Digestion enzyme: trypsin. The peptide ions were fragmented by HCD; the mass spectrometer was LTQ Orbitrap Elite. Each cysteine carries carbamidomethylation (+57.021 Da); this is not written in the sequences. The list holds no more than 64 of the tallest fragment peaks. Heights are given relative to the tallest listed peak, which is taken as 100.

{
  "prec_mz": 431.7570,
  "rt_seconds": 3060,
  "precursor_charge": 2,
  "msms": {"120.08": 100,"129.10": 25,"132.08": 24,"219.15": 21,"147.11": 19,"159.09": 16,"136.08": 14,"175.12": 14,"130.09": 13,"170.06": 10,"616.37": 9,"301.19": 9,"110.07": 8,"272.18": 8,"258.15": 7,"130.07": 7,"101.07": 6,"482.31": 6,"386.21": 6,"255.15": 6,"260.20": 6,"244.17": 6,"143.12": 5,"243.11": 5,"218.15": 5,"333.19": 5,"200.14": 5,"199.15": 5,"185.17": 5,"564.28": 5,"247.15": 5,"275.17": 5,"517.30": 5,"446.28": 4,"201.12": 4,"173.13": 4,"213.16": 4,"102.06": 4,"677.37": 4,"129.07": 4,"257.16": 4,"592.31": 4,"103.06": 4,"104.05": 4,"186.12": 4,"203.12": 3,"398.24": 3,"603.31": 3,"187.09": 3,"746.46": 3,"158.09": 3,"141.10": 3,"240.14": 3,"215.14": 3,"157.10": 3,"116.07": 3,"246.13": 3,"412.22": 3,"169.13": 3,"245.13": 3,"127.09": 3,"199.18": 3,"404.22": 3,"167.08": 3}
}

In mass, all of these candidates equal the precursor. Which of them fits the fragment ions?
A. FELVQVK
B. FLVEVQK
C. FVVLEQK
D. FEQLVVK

FVVLEQK, labeled C.

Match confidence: 99%
Peak annotations: 147.11: y1, 275.17: y2, 404.22: y3, 517.30: y4, 616.37: y5, 247.15: b2, 129.10: y1-H2O, 130.09: y1-NH3, 257.16: y2-H2O, 258.15: y2-NH3, 386.21: y3-H2O, 219.15: a2, 101.07: imm Q, 102.06: imm E, 120.08: imm F